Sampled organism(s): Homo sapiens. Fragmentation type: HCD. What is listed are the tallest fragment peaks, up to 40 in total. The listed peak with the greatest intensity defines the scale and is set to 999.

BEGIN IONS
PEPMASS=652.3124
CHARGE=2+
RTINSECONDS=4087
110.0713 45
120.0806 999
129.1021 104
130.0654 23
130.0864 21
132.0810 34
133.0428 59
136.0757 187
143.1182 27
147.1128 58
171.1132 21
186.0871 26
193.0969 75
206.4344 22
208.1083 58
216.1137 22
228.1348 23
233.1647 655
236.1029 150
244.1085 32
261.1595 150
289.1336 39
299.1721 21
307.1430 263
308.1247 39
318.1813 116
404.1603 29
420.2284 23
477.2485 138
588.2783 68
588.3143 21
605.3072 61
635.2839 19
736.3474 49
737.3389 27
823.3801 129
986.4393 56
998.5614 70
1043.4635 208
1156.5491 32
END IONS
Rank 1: FLGYSMQGLC[Carbamidomethyl]K
Confidence: 0.99
Mods: carbamidomethylation on C10; Elemental formula: C58H90N14O16S2; Mass error: +0.1 ppm; Matched intensity: 85%; Cleavages seen: 10 of 10; Source protein: Solute carrier family 25 member 3 (SLC25A3, Q00325); Observed mass: 1302.610 Da
Fragment annotation: {"147.1128": "y1+", "307.1430": "y2+", "420.2284": "y3+", "477.2485": "y4+", "605.3072": "y5+", "736.3474": "y6+", "823.3801": "y7+", "986.4393": "y8+", "1043.4635": "y9+", "1156.5491": "y10+", "261.1595": "b2+", "318.1813": "b3+", "129.1021": "y1-H2O+", "130.0864": "y1-NH3+", "289.1336": "y2-H2O+", "588.2783": "y5-NH3+", "233.1647": "a2+", "143.1182": "internal LG-CO", "171.1132": "internal LG", "186.0871": "internal QG", "299.1721": "internal QGL", "308.1247": "internal GYS", "404.1603": "internal SMQG", "120.0806": "F immonium", "133.0428": "C(cam) immonium", "136.0757": "Y immonium"}